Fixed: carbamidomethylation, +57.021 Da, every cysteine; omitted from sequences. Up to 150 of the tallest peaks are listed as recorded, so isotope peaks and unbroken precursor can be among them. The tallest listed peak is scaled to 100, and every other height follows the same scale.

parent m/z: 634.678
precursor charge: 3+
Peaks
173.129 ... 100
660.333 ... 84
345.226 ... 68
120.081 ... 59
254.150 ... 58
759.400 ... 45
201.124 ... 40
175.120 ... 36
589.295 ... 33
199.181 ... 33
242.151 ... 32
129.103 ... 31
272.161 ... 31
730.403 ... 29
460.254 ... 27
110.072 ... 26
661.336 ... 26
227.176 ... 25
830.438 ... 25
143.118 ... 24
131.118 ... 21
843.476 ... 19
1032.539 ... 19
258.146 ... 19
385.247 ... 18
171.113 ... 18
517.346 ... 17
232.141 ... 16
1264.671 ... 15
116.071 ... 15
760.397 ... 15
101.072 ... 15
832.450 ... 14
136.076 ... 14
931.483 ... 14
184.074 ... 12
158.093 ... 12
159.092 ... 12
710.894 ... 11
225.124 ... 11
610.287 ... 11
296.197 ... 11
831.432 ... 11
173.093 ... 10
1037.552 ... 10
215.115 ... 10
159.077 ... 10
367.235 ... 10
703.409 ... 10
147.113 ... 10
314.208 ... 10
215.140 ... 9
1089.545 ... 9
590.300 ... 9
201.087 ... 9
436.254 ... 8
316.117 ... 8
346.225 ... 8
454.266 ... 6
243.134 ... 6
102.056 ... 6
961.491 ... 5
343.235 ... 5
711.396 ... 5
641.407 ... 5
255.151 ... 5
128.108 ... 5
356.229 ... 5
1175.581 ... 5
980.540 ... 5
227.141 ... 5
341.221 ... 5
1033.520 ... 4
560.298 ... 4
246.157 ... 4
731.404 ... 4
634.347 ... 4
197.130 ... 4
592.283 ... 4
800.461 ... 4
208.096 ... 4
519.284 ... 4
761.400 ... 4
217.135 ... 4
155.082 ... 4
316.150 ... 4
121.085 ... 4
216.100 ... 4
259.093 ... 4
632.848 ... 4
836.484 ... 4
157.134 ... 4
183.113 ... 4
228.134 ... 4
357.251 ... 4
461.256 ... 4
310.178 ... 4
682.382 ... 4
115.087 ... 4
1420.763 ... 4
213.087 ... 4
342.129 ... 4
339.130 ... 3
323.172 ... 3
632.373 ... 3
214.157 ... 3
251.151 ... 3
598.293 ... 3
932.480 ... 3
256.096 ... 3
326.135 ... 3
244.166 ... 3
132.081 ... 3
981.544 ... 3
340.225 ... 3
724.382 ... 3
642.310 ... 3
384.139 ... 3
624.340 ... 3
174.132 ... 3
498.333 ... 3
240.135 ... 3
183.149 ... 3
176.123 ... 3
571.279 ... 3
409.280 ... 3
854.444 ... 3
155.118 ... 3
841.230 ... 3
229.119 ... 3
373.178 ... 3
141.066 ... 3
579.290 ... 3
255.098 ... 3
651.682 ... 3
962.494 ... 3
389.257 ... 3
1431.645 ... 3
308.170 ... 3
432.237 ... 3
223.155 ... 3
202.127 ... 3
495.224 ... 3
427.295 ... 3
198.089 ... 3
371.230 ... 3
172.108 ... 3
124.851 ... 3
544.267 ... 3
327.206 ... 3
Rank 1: ASILLSLDGTTAVAEDIGR, very strong
Calculated mass: 1901.0106 Da; Share of listed intensity explained: 42%; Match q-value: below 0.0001; Organism: Neurospora crassa; Precursor neutral mass: 1901.012 Da; Order not fixed by the main ion series: A1-S2, S6-D8
Matched peaks: [(102.06, "imm. E"), (141.07, "b(2)-H2O"), (158.09, "y(1)-NH3"), (159.08, "b(2)"), (175.12, "y(1)"), (176.12, "y(1) M+1"), (215.12, "y(2)-NH3"), (232.14, "y(2)"), (242.15, "int. AVA"), (244.17, "a(3)"), (254.15, "b(3)-H2O"), (255.15, "b(3)-H2O M+1"), (272.16, "b(3)"), (296.20, "int. SIL-H2O"), (314.21, "int. SIL"), (316.12, "int. AED"), (316.15, "int. SLD"), (345.23, "y(3)"), (357.25, "a(4)"), (367.24, "b(4)-H2O"), (385.25, "b(4)"), (427.30, "int. SILL"), (460.25, "y(4)"), (461.26, "y(4) M+1"), (498.33, "b(5)"), (571.28, "y(5)-H2O"), (589.30, "y(5)"), (590.30, "y(5) M+1"), (660.33, "y(6)"), (661.34, "y(6) M+1"), (759.40, "y(7)"), (760.40, "y(7) M+1"), (761.40, "y(7) M+2"), (830.44, "y(8)"), (931.48, "y(9)"), (932.48, "y(9) M+1"), (1032.54, "y(10)"), (1089.55, "y(11)")]

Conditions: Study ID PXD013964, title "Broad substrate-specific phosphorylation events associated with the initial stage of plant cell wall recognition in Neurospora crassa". Species: Neurospora crassa. Digested with trypsin. Acquisition was done on Q Exactive.